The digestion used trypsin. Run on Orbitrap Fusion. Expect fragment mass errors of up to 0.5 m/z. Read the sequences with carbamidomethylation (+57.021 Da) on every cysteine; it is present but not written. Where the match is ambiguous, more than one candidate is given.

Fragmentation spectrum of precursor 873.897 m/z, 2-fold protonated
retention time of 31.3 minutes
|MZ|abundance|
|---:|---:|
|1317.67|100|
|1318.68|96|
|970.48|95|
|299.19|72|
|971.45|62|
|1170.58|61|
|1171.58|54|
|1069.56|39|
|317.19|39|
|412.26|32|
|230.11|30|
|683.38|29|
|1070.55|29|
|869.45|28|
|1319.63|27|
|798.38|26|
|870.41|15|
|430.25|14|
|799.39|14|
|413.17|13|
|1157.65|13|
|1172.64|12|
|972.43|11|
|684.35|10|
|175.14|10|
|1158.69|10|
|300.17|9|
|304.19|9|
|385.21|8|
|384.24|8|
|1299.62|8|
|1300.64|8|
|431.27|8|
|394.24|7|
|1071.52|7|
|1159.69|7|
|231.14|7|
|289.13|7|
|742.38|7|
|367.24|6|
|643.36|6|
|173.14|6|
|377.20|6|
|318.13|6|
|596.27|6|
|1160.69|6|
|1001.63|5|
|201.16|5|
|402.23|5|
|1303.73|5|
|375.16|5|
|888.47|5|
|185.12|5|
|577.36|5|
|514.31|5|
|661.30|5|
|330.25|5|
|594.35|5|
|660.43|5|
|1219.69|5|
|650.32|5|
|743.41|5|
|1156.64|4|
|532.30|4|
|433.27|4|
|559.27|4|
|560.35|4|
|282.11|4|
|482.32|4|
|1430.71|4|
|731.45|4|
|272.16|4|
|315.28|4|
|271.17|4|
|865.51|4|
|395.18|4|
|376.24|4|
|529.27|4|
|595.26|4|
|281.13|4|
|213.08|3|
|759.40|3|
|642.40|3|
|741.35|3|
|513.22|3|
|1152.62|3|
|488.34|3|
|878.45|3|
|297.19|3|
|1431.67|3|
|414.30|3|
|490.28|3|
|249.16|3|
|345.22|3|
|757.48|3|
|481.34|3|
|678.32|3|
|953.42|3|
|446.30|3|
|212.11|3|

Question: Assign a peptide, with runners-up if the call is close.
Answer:
1) DNSIFTVTADSYEER - high, 99%

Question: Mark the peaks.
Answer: y1 = 175.14; b2-H2O = 212.11; b2-NH3 = 213.08; b2 = 230.11; a3 = 289.13; b3-H2O = 299.19; y2 = 304.19; b3 = 317.19; a4 = 402.23; b4-H2O = 412.26; b4 = 430.25; y3 = 433.27; b5-H2O = 559.27; b5 = 577.36; y4 = 596.27; b6-H2O = 660.43; b6-NH3 = 661.30; b6 = 678.32; y5 = 683.38; y5 13C = 684.35; y6 = 798.38; y6 13C = 799.39; y7 = 869.45; y7 13C = 870.41; b8 = 878.45; y8-NH3 = 953.42; y8 = 970.48; y8 13C = 971.45; y9 = 1069.56; y9 13C = 1070.55; y10-H2O = 1152.62; y10 = 1170.58; y10 13C = 1171.58; y11-H2O = 1299.62; y11 = 1317.67; y11 13C = 1318.68; y12 = 1430.71; y12 13C = 1431.67

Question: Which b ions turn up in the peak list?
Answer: b2, b3, b4, b5, b6 and b8.